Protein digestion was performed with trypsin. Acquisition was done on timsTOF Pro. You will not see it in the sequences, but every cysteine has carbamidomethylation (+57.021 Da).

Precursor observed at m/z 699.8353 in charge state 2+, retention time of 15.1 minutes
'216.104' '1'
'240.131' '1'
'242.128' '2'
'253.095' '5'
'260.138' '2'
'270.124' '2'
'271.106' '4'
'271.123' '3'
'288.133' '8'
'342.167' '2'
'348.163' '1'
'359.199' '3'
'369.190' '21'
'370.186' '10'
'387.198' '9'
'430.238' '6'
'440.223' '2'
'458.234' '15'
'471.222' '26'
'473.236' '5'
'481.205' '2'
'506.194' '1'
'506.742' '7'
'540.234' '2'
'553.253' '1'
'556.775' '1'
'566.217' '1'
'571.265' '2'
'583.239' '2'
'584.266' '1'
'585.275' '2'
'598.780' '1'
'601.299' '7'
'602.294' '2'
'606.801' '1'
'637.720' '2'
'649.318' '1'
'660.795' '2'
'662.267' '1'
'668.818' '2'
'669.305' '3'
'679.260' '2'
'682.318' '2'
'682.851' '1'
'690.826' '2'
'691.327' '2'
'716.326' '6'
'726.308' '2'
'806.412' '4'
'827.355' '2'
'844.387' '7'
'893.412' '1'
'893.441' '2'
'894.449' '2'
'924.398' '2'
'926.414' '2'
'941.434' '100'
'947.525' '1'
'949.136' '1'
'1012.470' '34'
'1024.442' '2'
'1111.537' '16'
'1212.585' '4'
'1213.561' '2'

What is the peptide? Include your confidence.
WTVAPQDQNPSR
Chance of being right: 99%

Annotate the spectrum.
260.14 a2+; 270.12 b2-H2O+; 288.13 b2+; 359.20 y3+; 369.19 b3-H2O+; 387.20 b3+; 430.24 a4+; 440.22 b4-H2O+; 458.23 b4+; 471.22 y8++; 473.24 y4+; 506.74 y9++; 583.24 internal PQDQN; 584.27 y5-NH3+; 601.30 y5+; 606.80 y11++; 690.83 prec-H2O++; 691.33 prec-NH3++; 716.33 y6+; 827.36 y7-NH3+; 844.39 y7+; 924.40 y8-NH3+; 941.43 y8+; 1012.47 y9+; 1111.54 y10+; 1212.59 y11+